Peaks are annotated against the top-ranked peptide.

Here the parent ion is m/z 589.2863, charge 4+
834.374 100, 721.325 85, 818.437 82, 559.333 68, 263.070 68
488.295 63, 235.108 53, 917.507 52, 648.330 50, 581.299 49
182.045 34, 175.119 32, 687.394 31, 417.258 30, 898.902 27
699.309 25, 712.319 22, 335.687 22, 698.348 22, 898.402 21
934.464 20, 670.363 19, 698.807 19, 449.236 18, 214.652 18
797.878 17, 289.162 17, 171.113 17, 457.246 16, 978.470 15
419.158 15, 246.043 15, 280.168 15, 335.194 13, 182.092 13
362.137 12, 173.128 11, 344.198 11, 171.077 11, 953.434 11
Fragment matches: 834.374 -> b14++, 721.325 -> b12++, 559.333 -> y5, 488.295 -> y4, 235.108 -> a2, 175.119 -> y1, 687.394 -> y6, 417.258 -> y3, 898.902 -> b15++ isotope, 712.319 -> b12-H2O++, 335.687 -> y6-NH3++, 898.402 -> b15++, 670.363 -> y6-NH3, 289.162 -> y2, 457.246 -> y8++, 280.168 -> y5++, 344.198 -> y6++
Sequences that fit:
  DFSESRNNRFSTPEQAAKNR 90%
Chemical formula: C97H152N34O35
Precursor mass error: +0.1 ppm
Matched intensity: 51%
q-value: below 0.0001
Residues the ladder does not order: D1-T12, P13-E14

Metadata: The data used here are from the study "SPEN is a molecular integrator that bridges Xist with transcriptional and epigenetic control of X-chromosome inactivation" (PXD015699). Material from Mus musculus was analysed. Sample conditions: material: nuclear extract; extract: GFP-trap immunoprecipitate. Digest: trypsin. Tandem mass spectra were obtained on Q Exactive HF-X by means of HCD fragmentation.